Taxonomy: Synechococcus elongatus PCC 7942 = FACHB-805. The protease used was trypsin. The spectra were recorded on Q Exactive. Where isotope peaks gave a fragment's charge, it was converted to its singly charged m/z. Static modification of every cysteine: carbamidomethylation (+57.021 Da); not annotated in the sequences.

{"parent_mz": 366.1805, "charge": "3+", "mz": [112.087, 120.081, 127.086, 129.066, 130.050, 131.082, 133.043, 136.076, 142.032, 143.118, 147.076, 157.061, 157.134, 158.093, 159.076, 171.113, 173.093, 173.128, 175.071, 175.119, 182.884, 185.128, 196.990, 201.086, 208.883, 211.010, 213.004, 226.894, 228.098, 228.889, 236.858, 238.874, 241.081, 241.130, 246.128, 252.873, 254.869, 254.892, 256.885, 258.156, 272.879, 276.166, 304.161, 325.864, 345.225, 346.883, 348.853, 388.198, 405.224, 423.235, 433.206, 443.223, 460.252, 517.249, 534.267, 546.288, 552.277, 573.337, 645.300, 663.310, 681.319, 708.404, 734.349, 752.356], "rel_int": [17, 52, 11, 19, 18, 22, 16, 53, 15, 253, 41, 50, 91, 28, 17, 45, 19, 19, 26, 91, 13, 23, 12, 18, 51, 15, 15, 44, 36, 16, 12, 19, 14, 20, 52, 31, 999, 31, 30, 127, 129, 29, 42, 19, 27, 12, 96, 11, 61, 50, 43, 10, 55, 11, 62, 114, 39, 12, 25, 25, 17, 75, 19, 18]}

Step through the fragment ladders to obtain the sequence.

The 3+ precursor at m/z 366.1805 corresponds to a neutral mass of 1095.520 Da.

y ladder from the C-terminus, baseline water + proton = 19.018:
y1 175.119: +156.101 = R
y2 276.166: +101.047 = T
y3 423.235: +147.069 = F
y4 552.277: +129.042 = E
y5 681.319: +129.042 = E
y6 752.356: +71.037 = A
Last y ion to whole peptide (MH+): 344.17 = a gap, left open

Putting the steps together: [344.17]AEEFTR. This is not a full sequence.

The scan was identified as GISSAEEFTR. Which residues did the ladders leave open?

Gap 344.17 -> GISS (344.170)
Total: 1095.520 Da calculated, 1095.520 Da from the precursor.

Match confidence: 0.99
Peaks accounted for: 175.12 [y1], 276.17 [y2], 423.24 [y3], 552.28 [y4], 681.32 [y5], 752.36 [y6], 171.11 [b2], 158.09 [y1-NH3], 258.16 [y2-H2O], 405.22 [y3-H2O], 534.27 [y4-H2O], 663.31 [y5-H2O], 734.35 [y6-H2O], 143.12 [a2], 112.09 [Imm-R-NH3], 120.08 [Imm-F]